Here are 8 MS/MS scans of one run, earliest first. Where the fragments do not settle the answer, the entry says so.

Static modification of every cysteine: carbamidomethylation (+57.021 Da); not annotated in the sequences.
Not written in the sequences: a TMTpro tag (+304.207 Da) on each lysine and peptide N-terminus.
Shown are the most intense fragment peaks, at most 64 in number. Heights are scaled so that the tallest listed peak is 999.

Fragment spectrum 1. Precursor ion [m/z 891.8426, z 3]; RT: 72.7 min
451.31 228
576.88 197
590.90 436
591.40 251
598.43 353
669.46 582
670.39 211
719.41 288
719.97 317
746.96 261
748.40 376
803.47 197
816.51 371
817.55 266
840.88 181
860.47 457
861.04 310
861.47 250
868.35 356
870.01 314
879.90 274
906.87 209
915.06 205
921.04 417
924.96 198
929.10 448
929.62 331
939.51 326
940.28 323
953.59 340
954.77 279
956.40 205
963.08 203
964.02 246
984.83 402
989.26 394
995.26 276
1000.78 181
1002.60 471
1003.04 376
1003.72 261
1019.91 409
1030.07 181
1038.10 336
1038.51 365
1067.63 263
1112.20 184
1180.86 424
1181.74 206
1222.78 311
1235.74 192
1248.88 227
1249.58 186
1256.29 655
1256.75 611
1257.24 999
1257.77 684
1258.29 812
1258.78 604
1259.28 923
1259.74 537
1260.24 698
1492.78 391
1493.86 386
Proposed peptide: CGLIKPCPANHFAFK at M+1
Certainty: confident
Fragment assignments: y1 at 451.31; y2 at 598.43; y3 at 669.46; y4 at 816.51; y5 at 953.59; y6 at 1067.63; y8 at 1235.74; y10 at 1492.78; y10^2 at 746.96; y11^2 at 963.08; y12^2 at 1019.91; b4 at 748.40; b5 at 1180.86; b5^2 at 590.90; b7^2 at 719.41; b9^2 at 803.47; b10^2 at 860.47; b11^2 at 929.10; b12^2 at 1002.60; b13^2 at 1038.51; y3 isotope at 670.39; b5 isotope at 1181.74; y10 isotope at 1493.86

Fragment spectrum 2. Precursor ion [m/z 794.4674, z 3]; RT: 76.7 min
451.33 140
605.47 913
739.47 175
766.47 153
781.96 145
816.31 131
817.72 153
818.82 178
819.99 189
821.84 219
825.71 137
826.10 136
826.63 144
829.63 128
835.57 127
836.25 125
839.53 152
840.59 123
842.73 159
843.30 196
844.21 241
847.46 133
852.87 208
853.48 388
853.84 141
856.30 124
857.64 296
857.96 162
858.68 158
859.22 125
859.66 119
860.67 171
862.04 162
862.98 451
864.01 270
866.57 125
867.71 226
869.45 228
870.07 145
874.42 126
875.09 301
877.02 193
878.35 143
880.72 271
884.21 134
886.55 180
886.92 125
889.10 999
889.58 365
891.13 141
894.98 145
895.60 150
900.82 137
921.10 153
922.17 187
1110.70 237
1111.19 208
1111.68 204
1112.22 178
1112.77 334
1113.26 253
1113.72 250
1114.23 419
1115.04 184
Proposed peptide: SYLAWYQQKPGK
Certainty: doubtful
Fragment assignments: y1 at 451.33; y3 at 605.47; y9^2 at 857.64; b4 at 739.47; b9^2 at 889.10

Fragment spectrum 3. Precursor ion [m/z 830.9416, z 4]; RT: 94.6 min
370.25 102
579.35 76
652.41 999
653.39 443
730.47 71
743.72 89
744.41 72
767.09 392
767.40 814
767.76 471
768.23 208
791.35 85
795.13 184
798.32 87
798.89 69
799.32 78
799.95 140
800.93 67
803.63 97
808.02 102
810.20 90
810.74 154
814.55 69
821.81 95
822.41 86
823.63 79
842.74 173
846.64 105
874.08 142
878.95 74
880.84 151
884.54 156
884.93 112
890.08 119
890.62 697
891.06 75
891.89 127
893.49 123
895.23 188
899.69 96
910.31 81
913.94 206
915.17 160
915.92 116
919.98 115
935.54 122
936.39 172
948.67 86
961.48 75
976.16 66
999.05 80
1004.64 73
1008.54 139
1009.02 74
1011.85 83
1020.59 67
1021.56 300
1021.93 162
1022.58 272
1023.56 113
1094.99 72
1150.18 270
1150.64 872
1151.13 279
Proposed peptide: none found

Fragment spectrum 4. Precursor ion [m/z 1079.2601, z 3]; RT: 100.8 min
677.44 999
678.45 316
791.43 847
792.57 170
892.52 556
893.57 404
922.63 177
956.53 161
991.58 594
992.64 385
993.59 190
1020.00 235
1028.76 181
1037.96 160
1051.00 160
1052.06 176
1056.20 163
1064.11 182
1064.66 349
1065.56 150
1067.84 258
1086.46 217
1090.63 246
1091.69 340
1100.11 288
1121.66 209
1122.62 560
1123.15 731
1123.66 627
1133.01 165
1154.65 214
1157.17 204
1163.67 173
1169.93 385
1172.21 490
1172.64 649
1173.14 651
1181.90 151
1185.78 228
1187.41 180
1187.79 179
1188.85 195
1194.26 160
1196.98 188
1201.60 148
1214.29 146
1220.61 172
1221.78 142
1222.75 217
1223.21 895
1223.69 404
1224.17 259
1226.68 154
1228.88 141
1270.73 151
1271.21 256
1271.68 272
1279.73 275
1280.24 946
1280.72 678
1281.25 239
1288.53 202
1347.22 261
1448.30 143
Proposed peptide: HYTIAALLSPYSYSTTAVVTNPKE at M+1
Certainty: fairly confident
Fragment assignments: y3 at 677.44; y4 at 791.43; y5 at 892.52; y6 at 991.58; y7 at 1090.63; y19^2 at 1173.14; b8 at 1187.79; b18^2 at 1122.62; b19^2 at 1172.21; b20^2 at 1222.75; b21^2 at 1279.73; b16-H2O^2 at 1028.76; y4 isotope at 792.57; y5 isotope at 893.57; y6 isotope at 992.64

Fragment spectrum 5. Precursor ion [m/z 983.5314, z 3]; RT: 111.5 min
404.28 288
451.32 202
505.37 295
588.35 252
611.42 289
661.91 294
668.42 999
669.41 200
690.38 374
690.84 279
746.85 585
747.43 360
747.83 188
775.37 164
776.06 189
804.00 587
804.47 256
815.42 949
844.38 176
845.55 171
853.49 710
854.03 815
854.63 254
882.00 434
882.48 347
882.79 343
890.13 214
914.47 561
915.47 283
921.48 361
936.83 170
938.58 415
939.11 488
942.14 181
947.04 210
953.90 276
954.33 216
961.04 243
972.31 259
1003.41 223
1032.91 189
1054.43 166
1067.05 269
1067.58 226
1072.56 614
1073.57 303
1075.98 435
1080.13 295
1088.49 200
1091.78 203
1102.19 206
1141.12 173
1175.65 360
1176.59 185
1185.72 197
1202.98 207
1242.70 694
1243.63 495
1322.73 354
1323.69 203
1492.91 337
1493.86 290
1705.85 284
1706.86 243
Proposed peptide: VTPGSVCAVFGLGGVGLSAVM(ox)GCK at M+1
Certainty: confident
Fragment assignments: y1 at 451.32; y2 at 611.42; y3 at 668.42; y4 at 815.42; y5 at 914.47; y7 at 1072.56; y8 at 1185.72; y9 at 1242.70; y16^2 at 936.83; y17^2 at 972.31; b1 at 404.28; b2 at 505.37; b9 at 1175.65; b10 at 1322.73; b10^2 at 661.91; b12 at 1492.91; b12^2 at 746.85; b13^2 at 775.37; b14^2 at 804.00; b15 at 1705.85; b15^2 at 853.49; b16^2 at 882.00; b17^2 at 938.58; b20^2 at 1067.05; y3 isotope at 669.41; y5 isotope at 915.47; y7 isotope at 1073.57; b9 isotope at 1176.59; y9 isotope at 1243.63; b10 isotope at 1323.69; b12 isotope at 1493.86; b15 isotope at 1706.86

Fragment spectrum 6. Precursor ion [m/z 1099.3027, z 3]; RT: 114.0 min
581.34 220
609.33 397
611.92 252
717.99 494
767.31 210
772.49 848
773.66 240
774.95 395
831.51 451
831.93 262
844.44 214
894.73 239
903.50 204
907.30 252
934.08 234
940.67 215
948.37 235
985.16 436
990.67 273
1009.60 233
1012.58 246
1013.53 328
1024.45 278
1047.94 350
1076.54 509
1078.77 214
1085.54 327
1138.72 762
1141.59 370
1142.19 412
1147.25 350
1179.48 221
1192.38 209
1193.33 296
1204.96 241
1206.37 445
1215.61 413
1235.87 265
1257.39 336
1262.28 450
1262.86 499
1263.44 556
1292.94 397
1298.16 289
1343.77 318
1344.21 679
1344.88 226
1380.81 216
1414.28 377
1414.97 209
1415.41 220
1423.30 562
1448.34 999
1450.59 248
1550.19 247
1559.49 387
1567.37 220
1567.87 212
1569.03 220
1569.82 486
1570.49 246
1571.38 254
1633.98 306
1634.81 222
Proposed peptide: KTAALQNVNISGSFELQLYTGK at M+1
Certainty: leaning
Fragment assignments: y3 at 609.33; y4 at 772.49; y6 at 1013.53; y12 at 1633.98; b8^2 at 717.99; b9^2 at 774.95; b10^2 at 831.51; b12^2 at 903.50; b15^2 at 1085.54; b16^2 at 1141.59; b18^2 at 1262.28; b19^2 at 1344.21; b12-H2O^2 at 894.73; y4 isotope at 773.66; y12 isotope at 1634.81

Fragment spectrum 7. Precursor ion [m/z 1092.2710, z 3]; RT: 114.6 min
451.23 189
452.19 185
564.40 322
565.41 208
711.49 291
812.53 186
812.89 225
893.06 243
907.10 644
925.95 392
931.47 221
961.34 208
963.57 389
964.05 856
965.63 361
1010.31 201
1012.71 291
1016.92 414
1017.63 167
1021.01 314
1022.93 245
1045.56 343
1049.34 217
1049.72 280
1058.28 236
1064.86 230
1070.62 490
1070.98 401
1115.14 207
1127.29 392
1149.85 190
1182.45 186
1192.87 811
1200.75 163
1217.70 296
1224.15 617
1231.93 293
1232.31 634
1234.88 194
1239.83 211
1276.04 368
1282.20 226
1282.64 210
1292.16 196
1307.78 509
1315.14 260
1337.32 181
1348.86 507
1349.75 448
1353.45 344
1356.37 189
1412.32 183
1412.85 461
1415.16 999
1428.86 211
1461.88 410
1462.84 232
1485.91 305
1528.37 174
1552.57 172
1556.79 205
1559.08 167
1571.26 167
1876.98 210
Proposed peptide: NMLDKVN(deam)EM(ox)IIGGGMAYTFLK
Certainty: tentative
Alternative assignments: NM(ox)LDKVN(deam)EMIIGGGMAYTFLK (doubtful); NM(ox)LDKVNEMIIGGGMAYTFLK at M+1 (doubtful)
Fragment assignments for the first candidate: y1 at 451.23; y2 at 564.40; y3 at 711.49; y4 at 812.53; y8 at 1234.88; y10 at 1348.86; y11 at 1461.88; y14^2 at 925.95; y20^2 at 1428.86; b11^2 at 964.05; b13^2 at 1021.01; b14^2 at 1049.72; b15^2 at 1115.14; b17^2 at 1232.31; b18^2 at 1282.64; b19^2 at 1356.37; b20^2 at 1412.85; y8-NH3 at 1217.70; y10 isotope at 1349.75; y11 isotope at 1462.84

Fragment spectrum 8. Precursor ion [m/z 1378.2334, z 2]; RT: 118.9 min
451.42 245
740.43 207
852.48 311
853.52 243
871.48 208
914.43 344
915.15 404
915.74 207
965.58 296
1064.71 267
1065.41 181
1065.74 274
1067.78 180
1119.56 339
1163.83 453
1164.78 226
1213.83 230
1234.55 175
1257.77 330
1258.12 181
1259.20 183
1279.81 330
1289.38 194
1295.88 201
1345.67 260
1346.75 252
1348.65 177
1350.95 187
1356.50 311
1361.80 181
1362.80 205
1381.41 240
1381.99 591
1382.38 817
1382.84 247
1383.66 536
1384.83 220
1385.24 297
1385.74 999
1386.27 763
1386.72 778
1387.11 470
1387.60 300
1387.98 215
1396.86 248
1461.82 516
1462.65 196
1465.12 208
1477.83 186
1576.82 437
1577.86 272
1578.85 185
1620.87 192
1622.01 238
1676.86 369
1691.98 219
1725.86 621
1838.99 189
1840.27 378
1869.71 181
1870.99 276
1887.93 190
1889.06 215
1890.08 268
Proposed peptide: ALFTDLVVDVQDTFM(ox)SAMK
Certainty: leaning
Alternative assignments: ALFTDLVVDVQDTFMSAM(ox)K (doubtful)
Fragment assignments for the first candidate: y1 at 451.42; y4 at 740.43; y10 at 1477.83; y12 at 1691.98; b5 at 852.48; b6 at 965.58; b7 at 1064.71; b8 at 1163.83; b12 at 1620.87; b8 isotope at 1164.78; b12 isotope at 1622.01

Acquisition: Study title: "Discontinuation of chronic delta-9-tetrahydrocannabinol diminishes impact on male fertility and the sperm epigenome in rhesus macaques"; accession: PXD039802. This one is from Macaca mulatta. Experimental condition: run type: fraction series; material: seminal fluid; mixed conditions: pre-THC, moderate THC, heavy THC and post-discontinuation samples plus pooled reference. Proteins were subjected to digestion with trypsin. Recorded on Orbitrap Fusion. Expect fragment mass errors of up to 0.5 m/z.